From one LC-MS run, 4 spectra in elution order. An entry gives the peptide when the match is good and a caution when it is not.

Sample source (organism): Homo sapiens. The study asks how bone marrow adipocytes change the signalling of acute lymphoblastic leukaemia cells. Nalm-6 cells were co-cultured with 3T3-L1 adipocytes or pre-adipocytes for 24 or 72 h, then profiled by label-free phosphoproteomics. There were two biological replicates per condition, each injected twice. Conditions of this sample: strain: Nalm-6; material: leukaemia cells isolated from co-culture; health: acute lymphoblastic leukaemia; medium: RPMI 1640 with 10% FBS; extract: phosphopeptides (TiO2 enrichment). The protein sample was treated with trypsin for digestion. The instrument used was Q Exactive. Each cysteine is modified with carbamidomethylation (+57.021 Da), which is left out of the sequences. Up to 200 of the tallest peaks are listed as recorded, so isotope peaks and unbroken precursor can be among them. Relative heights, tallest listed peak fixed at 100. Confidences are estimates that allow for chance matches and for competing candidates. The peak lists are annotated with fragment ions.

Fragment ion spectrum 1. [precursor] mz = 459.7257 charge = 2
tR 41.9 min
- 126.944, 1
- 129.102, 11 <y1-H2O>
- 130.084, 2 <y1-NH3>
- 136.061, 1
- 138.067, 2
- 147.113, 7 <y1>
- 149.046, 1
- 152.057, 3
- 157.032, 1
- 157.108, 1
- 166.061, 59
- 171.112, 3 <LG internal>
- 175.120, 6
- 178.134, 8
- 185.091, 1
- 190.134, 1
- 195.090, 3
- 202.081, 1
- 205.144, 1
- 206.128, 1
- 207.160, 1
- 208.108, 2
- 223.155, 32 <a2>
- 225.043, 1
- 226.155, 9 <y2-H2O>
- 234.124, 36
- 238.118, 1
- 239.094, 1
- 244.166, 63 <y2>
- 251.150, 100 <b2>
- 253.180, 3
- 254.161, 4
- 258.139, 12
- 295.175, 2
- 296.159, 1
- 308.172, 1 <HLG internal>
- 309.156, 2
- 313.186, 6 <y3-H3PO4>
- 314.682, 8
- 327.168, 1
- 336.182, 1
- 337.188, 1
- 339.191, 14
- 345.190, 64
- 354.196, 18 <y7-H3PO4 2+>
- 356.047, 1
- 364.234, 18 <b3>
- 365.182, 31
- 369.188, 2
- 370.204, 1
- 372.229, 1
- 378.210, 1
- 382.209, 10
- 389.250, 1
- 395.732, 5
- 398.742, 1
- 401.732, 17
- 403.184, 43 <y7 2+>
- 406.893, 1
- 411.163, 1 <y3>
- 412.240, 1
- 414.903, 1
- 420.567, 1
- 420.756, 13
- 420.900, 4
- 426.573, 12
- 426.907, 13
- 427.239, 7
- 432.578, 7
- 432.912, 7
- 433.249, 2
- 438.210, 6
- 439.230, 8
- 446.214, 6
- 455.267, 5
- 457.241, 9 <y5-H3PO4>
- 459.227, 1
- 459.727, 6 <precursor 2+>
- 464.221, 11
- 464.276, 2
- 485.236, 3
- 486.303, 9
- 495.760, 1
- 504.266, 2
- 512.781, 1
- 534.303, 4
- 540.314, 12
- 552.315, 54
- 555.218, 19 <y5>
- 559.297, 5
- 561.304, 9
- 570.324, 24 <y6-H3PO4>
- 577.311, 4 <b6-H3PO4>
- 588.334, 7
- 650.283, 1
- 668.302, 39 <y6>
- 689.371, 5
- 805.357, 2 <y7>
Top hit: IHLGSS(ph)PK
Posterior probability: 0.85
Other possibilities: IHLGS(ph)SPK, 0.15
Localization is not certain.
Theoretical neutral mass: 917.4372 Da | Backbone bonds with an ion: 6 of 7 | Order taken from the database: G4-S5

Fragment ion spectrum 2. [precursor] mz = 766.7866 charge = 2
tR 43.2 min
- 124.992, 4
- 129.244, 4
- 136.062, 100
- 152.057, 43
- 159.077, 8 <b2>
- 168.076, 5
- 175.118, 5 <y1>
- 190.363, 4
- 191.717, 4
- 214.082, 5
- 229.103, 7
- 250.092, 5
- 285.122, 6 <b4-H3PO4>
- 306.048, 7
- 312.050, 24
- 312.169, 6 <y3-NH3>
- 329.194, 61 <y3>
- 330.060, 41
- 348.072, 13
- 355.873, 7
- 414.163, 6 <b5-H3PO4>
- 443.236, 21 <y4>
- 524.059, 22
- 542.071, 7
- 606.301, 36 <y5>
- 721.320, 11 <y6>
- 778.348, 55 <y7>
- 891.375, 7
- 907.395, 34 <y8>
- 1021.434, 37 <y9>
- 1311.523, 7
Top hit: ASGS(ph)ENEGDYNPGR
Posterior probability: 0.85
Other possibilities: AS(ph)GSENEGDYNPGR, 0.15
Localization is not certain.
Theoretical neutral mass: 1531.5576 Da | Backbone bonds with an ion: 9 of 13 | Order taken from the database: A1-S2, G3-E5, P12-G13

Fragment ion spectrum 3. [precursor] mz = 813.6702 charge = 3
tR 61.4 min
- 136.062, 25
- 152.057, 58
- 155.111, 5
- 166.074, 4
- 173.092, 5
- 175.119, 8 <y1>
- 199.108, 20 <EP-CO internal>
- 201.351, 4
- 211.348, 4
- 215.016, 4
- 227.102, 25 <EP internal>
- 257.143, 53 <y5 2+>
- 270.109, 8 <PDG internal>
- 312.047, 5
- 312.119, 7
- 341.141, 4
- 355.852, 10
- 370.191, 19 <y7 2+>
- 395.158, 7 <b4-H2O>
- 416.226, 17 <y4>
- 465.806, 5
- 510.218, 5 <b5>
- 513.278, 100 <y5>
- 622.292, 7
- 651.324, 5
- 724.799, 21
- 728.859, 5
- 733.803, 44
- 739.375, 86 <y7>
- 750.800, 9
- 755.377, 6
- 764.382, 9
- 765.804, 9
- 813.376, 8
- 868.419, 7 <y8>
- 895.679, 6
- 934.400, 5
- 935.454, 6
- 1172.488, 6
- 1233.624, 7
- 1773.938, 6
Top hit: EEGPPPPS(ph)PDGASSDAEPEPPSGR
Posterior probability: 0.40
Other possibilities: EEGPPPPSPDGASS(ph)DAEPEPPSGR, 0.25; EEGPPPPSPDGAS(ph)SDAEPEPPSGR, 0.20
Localization is not certain.

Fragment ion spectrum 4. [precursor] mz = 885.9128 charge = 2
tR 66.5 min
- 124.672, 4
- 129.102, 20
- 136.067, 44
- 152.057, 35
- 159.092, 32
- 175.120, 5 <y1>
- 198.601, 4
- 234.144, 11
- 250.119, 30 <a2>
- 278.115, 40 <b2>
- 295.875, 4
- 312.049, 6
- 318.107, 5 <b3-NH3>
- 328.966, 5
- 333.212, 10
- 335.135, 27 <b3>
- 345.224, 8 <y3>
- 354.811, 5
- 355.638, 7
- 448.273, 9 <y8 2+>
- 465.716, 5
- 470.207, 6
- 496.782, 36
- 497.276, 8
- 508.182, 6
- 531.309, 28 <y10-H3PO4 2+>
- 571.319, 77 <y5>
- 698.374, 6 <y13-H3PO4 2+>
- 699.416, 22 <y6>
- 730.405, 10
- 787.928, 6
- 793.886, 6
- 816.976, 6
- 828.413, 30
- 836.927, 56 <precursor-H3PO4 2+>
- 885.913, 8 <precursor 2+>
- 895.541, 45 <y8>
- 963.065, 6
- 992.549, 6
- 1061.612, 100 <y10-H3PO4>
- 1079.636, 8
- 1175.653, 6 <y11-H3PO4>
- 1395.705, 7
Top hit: NYGYNPS(ph)PVKPEGLR
Posterior probability: 0.99
Theoretical neutral mass: 1769.8138 Da | Backbone bonds with an ion: 7 of 14 | Order taken from the database: N1-Y2, Y4-S7, P8-V9, P11-E12, G13-L14